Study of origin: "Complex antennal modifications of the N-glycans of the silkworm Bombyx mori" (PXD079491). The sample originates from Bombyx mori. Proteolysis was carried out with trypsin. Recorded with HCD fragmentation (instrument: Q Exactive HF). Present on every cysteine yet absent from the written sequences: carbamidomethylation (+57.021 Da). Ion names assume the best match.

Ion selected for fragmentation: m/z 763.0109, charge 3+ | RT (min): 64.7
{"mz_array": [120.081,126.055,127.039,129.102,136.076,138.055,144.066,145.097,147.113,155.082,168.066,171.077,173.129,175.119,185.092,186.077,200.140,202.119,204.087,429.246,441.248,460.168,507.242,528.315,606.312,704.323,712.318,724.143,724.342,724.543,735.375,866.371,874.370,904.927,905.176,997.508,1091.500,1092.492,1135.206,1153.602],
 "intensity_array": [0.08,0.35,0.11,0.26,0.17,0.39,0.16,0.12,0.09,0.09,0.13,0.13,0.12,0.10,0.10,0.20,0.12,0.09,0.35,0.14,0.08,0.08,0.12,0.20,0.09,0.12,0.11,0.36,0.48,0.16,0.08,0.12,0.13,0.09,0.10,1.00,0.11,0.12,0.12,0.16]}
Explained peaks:
129.102  y1-H2O+
507.242  y5+
1091.500  y10+
606.312  y6+
147.113  y1+
120.081  Imm-F
Candidate peptides: {"SKEFAEACSSVNDQQVSDGTK": 0.60}
Neutral mass: 2286.011 Da